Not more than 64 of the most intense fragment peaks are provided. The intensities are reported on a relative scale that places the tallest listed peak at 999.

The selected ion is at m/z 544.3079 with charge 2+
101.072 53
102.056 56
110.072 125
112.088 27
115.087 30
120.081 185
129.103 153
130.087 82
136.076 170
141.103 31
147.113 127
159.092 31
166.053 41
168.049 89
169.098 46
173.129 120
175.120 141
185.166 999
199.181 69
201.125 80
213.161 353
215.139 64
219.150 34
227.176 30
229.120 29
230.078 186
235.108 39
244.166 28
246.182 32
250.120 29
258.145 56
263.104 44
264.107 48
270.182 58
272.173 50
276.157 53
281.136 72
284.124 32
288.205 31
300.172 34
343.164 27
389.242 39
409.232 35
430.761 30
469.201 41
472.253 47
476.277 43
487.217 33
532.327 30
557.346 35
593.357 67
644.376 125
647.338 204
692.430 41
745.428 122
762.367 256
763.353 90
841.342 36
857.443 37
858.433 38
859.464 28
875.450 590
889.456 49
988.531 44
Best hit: VILDGNSLEK
Chance of being right: 99%
Alternative assignments: none close
Modifications: none
Molecular formula: C47H82N12O17
Calculated mass: 1086.5921 Da
Error: +8.4 ppm
Bond coverage: 8 of 9
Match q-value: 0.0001
Species: Homo sapiens
Observed mass: 1086.601 Da
Matched peaks:
185.17	a2
875.45	y8
213.16	b2
762.37	y7
647.34	y6
129.10	y1-H2O
147.11	y1
173.13	int(SL-CO)
130.09	y1-NH3
201.13	int(SL)
199.18	int(IL-CO)
102.06	imm E
258.15	y2-H2O
276.16	y2
988.53	y9
476.28	y4
389.24	y3
858.43	y8-NH3
857.44	y8-H2O
227.18	int(IL)
229.12	int(LD)
Likely also present: DNLTSATLPR (2+, m/z 544.29): y1 175.12, b2 230.08, y2 272.17, b3 343.16, y5 557.35, y6 644.38, y7 745.43

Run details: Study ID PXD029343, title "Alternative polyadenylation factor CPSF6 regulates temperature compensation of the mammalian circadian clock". In terms of species, the sample is from Homo sapiens. Sample details: strain: U-2 OS; material: cells. Cleaved with trypsin. Data were collected with HCD fragmentation on Q Exactive HF.